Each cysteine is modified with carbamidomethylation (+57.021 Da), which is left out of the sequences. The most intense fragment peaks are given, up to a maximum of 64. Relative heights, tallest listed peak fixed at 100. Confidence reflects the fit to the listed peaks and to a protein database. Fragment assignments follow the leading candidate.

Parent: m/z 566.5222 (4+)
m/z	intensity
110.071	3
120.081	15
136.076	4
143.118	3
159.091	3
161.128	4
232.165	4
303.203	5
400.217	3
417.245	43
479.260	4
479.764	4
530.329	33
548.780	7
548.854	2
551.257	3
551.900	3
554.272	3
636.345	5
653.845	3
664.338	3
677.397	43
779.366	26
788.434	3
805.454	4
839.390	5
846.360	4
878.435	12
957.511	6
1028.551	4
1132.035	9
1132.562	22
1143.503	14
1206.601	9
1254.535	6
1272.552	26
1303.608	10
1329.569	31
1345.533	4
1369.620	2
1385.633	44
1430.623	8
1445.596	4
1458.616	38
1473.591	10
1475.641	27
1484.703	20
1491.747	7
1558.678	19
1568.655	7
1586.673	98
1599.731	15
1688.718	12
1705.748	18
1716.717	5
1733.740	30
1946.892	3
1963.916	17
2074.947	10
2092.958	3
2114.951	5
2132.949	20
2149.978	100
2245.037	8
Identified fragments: none
Call: unidentified

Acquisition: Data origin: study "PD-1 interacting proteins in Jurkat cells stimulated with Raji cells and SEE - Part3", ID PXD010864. The biological material was derived from Homo sapiens. Experimental condition: strain: Jurkat T cells with Raji B cells; material: cell lysate; extract: Strep-Tactin affinity purification of PD-1 complexes. Digestion was done with trypsin. Instrument used: Orbitrap Fusion Lumos. Fragment peaks have been charge-reduced to 1+ wherever their charge could be determined.